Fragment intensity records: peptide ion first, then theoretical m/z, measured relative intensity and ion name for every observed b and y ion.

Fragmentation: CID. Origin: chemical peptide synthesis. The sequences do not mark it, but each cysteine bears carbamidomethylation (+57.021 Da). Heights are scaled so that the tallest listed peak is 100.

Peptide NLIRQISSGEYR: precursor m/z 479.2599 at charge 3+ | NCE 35
[175.119,1] y1 | [228.134,10] b2 | [234.116,1] y3²⁺ | [249.163,1] b4²⁺ | [262.627,1] y4²⁺ |
[306.143,2] y5²⁺ | [313.193,2] b5²⁺ | [338.182,3] y2 | [341.218,4] b3 | [349.659,3] y6²⁺ |
[369.735,9] b6²⁺ | [406.201,1] y7²⁺ | [413.251,10] b7²⁺ | [456.767,3] b8²⁺ | [467.225,37] y3 |
[470.230,5] y8²⁺ | [485.277,1] b9²⁺ | [497.319,1] b4 | [524.246,6] y4 | [548.281,15] y9²⁺ |
[549.799,2] b10²⁺ | [604.823,100] y10²⁺ | [611.278,12] y5 | [625.378,2] b5 | [631.330,1] b11²⁺ |
[661.365,2] y11²⁺ | [698.310,13] y6 | [738.462,2] b6 | [811.394,1] y7 | [825.494,1] b7 |
[912.526,1] b8 | [939.453,1] y8 | [969.548,1] b9 | [1098.590,1] b10

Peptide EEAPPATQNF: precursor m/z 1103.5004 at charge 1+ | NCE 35
[330.130,1] b3 | [408.188,1] y3 | [427.182,1] b4 | [509.235,1] y4 | [524.235,1] b5 |
[580.273,1] y5 | [595.272,2] b6 | [677.325,4] y6 | [696.320,6] b7 | [774.378,100] y7 |
[824.378,7] b8 | [845.415,19] y8 | [938.421,5] b9 | [974.458,1] y9

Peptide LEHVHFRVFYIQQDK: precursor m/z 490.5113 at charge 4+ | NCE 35
[147.113,1] y1 | [195.603,1] y3²⁺ | [206.112,1] b5³⁺ | [240.134,1] b4²⁺ | [243.134,3] b2 |
[255.134,1] b6³⁺ | [259.632,2] y4²⁺ | [262.140,2] y2 | [340.191,1] b8³⁺ | [380.193,2] b3 |
[382.198,1] b6²⁺ | [389.214,3] b9³⁺ | [390.198,8] y3 | [397.706,1] y6²⁺ | [399.552,1] y9³⁺ |
[443.568,1] b10³⁺ | [448.575,1] y10³⁺ | [460.248,1] b7²⁺ | [479.261,3] b4 | [494.261,1] y11³⁺ |
[518.257,25] y4 | [566.635,1] b13³⁺ | [583.317,9] b9²⁺ | [598.825,1] y9²⁺ | [604.978,4] b14³⁺ |
[616.320,30] b5 | [631.341,6] y5 | [664.849,100] b10²⁺ | [672.359,7] y10²⁺ | [721.391,20] b11²⁺ |
[740.888,4] y11²⁺ | [763.389,1] b6 | [785.420,4] b12²⁺ | [794.404,1] y6 | [849.449,1] b13²⁺ |
[919.490,1] b7 | [941.473,1] y7 | [1018.558,1] b8 | [1040.541,1] y8 | [1165.626,1] b9 |
[1328.690,1] b10

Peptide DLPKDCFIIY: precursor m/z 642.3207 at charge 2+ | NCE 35
[182.081,1] y1 | [229.118,3] b2 | [285.150,1] b5²⁺ | [295.165,19] y2 | [326.171,1] b3 |
[365.165,1] b6²⁺ | [408.249,1] y3 | [438.700,1] b7²⁺ | [454.266,1] b4 | [495.242,35] b8²⁺ |
[528.265,49] y8²⁺ | [551.784,100] b9²⁺ | [555.318,1] y4 | [569.293,1] b5 | [584.807,1] y9²⁺ |
[715.348,1] y5 | [729.324,1] b6 | [830.375,1] y6 | [876.392,7] b7 | [958.470,1] y7 |
[989.476,60] b8 | [1055.523,7] y8 | [1102.560,10] b9 | [1168.607,1] y9

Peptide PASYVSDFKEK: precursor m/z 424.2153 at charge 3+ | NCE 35
[147.113,5] y1 | [169.097,13] b2 | [202.629,1] y3²⁺ | [256.129,6] b3 | [276.155,100] y2 |
[276.163,100] y4²⁺ | [333.676,11] y5²⁺ | [377.193,40] y6²⁺ | [404.250,13] y3 | [419.193,4] b4 |
[498.245,2] b9²⁺ | [508.258,11] y8²⁺ | [518.261,24] b5 | [551.319,84] y4 | [551.774,84] y9²⁺ |
[562.767,11] b10²⁺ | [587.293,46] y10²⁺ | [605.293,3] b6 | [666.346,25] y5 | [720.320,25] b7 |
[753.378,41] y6 | [852.446,9] y7 | [867.388,2] b8 | [995.483,1] b9 | [1015.509,1] y8

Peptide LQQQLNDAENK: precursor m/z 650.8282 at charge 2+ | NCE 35
[242.150,30] b2 | [261.156,13] y2 | [345.656,1] y6²⁺ | [370.208,12] b3 | [390.198,8] y3 |
[402.198,1] y7²⁺ | [461.235,23] y4 | [466.228,2] y8²⁺ | [498.267,12] b4 | [530.257,32] y9²⁺ |
[576.262,21] y5 | [594.286,22] y10²⁺ | [611.351,24] b5 | [690.305,55] y6 | [725.394,8] b6 |
[803.389,39] y7 | [840.421,15] b7 | [911.458,6] b8 | [931.448,41] y8 | [1040.501,11] b9 |
[1059.506,100] y9 | [1154.544,6] b10 | [1187.565,1] y10

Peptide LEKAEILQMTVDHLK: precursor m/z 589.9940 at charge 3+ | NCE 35
[186.118,2] b3²⁺ | [199.132,3] y3²⁺ | [243.134,14] b2 | [260.197,7] y2 | [286.158,1] b5²⁺ |
[306.179,2] y5²⁺ | [356.703,8] y6²⁺ | [371.229,6] b3 | [397.256,11] y3 | [399.242,11] b7²⁺ |
[422.223,19] y7²⁺ | [442.266,9] b4 | [463.271,22] b8²⁺ | [486.253,14] y8²⁺ | [512.283,22] y4 |
[528.792,23] b9²⁺ | [542.795,10] y9²⁺ | [571.309,19] b5 | [579.315,16] b10²⁺ | [599.337,4] y10²⁺ |
[611.351,34] y5 | [628.850,2] b11²⁺ | [663.858,11] y11²⁺ | [684.393,43] b6 | [686.363,10] b12²⁺ |
[699.376,37] y12²⁺ | [712.399,72] y6 | [754.893,27] b13²⁺ | [763.424,100] y13²⁺ | [797.477,39] b7 |
[811.435,23] b14²⁺ | [827.945,11] y14²⁺ | [843.439,65] y7 | [925.535,23] b8 | [971.498,15] y8 |
[1056.576,4] b9 | [1084.582,2] y9 | [1157.623,1] b10 | [1197.666,1] y10 | [1256.692,1] b11 |
[1371.719,1] b12 | [1397.746,1] y12

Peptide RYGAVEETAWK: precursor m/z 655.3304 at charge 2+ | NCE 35
[320.172,1] b2 | [333.192,29] y2 | [377.193,1] b3 | [382.185,1] y6²⁺ | [403.196,1] b7²⁺ |
[404.229,8] y3 | [448.230,3] b4 | [453.719,3] b8²⁺ | [467.237,1] y8²⁺ | [489.238,1] b9²⁺ |
[505.277,23] y4 | [547.299,10] b5 | [577.280,1] y10²⁺ | [582.278,9] b10²⁺ | [634.320,13] y5 |
[676.341,18] b6 | [763.362,3] y6 | [805.384,33] b7 | [862.430,4] y7 | [906.432,15] b8 |
[933.468,9] y8 | [977.469,100] b9 | [990.489,7] y9 | [1153.552,6] y10 | [1163.548,46] b10

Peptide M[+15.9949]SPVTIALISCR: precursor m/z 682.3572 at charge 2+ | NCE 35
[235.075,11] b2 | [332.127,4] b3 | [335.150,11] y2 | [360.197,3] y6²⁺ | [422.182,100] y3 |
[431.196,11] b4 | [467.263,7] y8²⁺ | [516.797,7] y9²⁺ | [532.244,10] b5 | [535.266,49] y4 |
[565.324,85] y10²⁺ | [645.328,35] b6 | [648.350,36] y5 | [716.365,10] b7 | [719.387,60] y6 |
[829.449,22] b8 | [832.471,20] y7 | [933.519,33] y8 | [942.533,51] b9 | [1029.565,7] b10 |
[1032.587,5] y9 | [1129.640,63] y10 | [1189.596,5] b11 | [1216.672,3] y11

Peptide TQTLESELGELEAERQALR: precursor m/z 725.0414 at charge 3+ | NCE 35
[230.114,7] b2 | [288.203,1] y2 | [322.204,1] y5²⁺ | [331.161,3] b3 | [359.240,1] y3 |
[444.245,1] b4 | [486.765,1] y8²⁺ | [487.299,1] y4 | [543.307,1] y9²⁺ | [573.288,1] b5 |
[607.828,1] y10²⁺ | [636.339,6] y11²⁺ | [643.400,1] y5 | [660.320,1] b6 | [692.881,5] y12²⁺ |
[757.402,2] y13²⁺ | [772.442,1] y6 | [789.362,1] b7 | [800.918,15] y14²⁺ | [843.480,1] y7 |
[865.439,24] y15²⁺ | [902.447,1] b8 | [907.942,1] b16²⁺ | [921.981,33] y16²⁺ | [959.468,1] b9 |
[972.505,100] y17²⁺ | [972.522,100] y8 | [1085.606,1] y9 | [1201.595,1] b11 | [1214.649,1] y10 |
[1330.637,1] b12 | [1384.754,1] y12 | [1513.797,1] y13

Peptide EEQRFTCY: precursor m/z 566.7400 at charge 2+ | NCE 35
[182.081,22] y1 | [259.092,4] b2 | [272.130,1] b4²⁺ | [342.112,100] y2 | [373.668,3] y5²⁺ |
[387.151,17] b3 | [396.188,3] b6²⁺ | [437.697,3] y6²⁺ | [443.159,28] y3 | [476.203,49] b7²⁺ |
[502.219,1] y7²⁺ | [543.252,13] b4 | [590.228,11] y4 | [690.321,13] b5 | [746.329,14] y5 |
[791.368,35] b6 | [874.388,13] y6 | [951.399,15] b7 | [1003.430,1] y7

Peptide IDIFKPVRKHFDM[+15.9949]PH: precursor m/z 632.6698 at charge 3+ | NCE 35
[229.118,6] b2 | [253.130,10] y2 | [258.100,3] y4²⁺ | [309.186,1] b5²⁺ | [342.202,20] b3 |
[400.163,24] y6²⁺ | [400.165,24] y3 | [407.247,2] b7²⁺ | [464.211,6] y7²⁺ | [485.298,11] b8²⁺ |
[489.271,8] b4 | [515.192,9] y4 | [542.261,5] y8²⁺ | [549.345,29] b9²⁺ | [591.795,7] y9²⁺ |
[617.366,58] b5 | [617.875,58] b10²⁺ | [640.322,21] y10²⁺ | [662.260,9] y5 | [691.409,6] b11²⁺ |
[704.369,64] y11²⁺ | [714.419,3] b6 | [748.922,78] b12²⁺ | [777.904,100] y12²⁺ | [799.319,12] y6 |
[813.487,4] b7 | [822.440,38] b13²⁺ | [834.446,45] y13²⁺ | [870.966,21] b14²⁺ | [891.959,21] y14²⁺ |
[927.414,4] y7 | [969.588,2] b8 | [1083.515,1] y8 | [1097.683,3] b9 | [1182.584,1] y9 |
[1279.636,1] y10 | [1496.837,1] b12

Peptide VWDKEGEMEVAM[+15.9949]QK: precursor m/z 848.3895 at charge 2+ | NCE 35
[275.171,6] y2 | [286.155,10] b2 | [401.182,23] b3 | [422.207,21] y3 | [491.223,2] y8²⁺ |
[493.244,50] y4 | [529.277,18] b4 | [592.312,40] y5 | [602.271,5] b10²⁺ | [648.302,76] y11²⁺ |
[658.320,74] b5 | [705.816,40] y12²⁺ | [711.307,6] b12²⁺ | [715.341,13] b6 | [721.355,32] y6 |
[775.337,23] b13²⁺ | [798.855,17] y13²⁺ | [844.384,1] b7 | [852.395,4] y7 | [975.424,35] b8 |
[981.438,18] y8 | [1038.459,92] y9 | [1104.467,44] b9 | [1167.502,100] y10 | [1203.535,42] b10 |
[1274.572,33] b11 | [1295.597,14] y11 | [1410.624,27] y12 | [1421.608,15] b12 | [1549.666,10] b13

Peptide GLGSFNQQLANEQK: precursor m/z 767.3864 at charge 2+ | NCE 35
[228.134,1] b3 | [275.171,10] y2 | [315.166,4] b4 | [404.214,14] y3 | [415.722,1] y7²⁺ |
[462.235,5] b5 | [479.751,1] y8²⁺ | [518.257,76] y4 | [536.773,4] y9²⁺ | [576.278,5] b6 |
[589.294,100] y5 | [610.307,5] y10²⁺ | [653.823,7] y11²⁺ | [682.334,31] y12²⁺ | [702.378,74] y6 |
[704.336,11] b7 | [830.437,47] y7 | [832.395,13] b8 | [945.479,21] b9 | [958.495,34] y8 |
[1016.516,23] b10 | [1072.538,61] y9 | [1130.559,10] b11 | [1219.607,21] y10 | [1259.601,12] b12 |
[1306.639,2] y11 | [1363.660,6] y12 | [1387.660,10] b13